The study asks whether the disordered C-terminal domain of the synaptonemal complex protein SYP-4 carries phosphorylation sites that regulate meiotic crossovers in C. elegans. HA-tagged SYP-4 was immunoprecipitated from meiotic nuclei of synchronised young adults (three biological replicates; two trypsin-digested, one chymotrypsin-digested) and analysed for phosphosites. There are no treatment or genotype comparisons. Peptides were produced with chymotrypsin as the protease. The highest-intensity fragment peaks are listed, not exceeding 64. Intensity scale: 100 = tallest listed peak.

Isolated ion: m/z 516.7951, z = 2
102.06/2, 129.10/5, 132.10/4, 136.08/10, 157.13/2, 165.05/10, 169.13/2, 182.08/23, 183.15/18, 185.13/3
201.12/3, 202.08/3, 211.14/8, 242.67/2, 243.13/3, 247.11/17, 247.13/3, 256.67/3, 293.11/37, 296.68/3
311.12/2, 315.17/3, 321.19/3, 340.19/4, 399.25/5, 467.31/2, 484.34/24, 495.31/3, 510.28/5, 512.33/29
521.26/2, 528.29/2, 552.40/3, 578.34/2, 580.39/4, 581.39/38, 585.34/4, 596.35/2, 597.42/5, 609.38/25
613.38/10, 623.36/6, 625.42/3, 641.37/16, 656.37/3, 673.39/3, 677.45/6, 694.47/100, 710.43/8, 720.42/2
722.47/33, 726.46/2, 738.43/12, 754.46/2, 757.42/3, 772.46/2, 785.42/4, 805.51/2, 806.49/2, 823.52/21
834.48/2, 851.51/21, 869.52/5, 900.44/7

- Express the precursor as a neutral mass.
  Neutral mass: 1031.576 Da; formula: (m/z − 1.00728) × 2.

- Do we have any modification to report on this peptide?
  No.

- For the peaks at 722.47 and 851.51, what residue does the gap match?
  A difference of 129.04 is observed; it matches glutamate (E), residue mass 129.04.

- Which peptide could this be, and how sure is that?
  #1 RKNLPIEY: 99%

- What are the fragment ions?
  imm E 102.06, imm Y 136.08, y1+ 182.08, b4++ 256.67, y2-H2O+ 293.11, b5-NH3++ 296.68, y2+ 311.12, PIE internal 340.19, b3+ 399.25, a4+ 484.34, b4-NH3+ 495.31, b4+ 512.33, y4+ 521.26, a5+ 581.39, b5+ 609.38, a6+ 694.47, b6+ 722.47, a7+ 823.52, b7-NH3+ 834.48, b7+ 851.51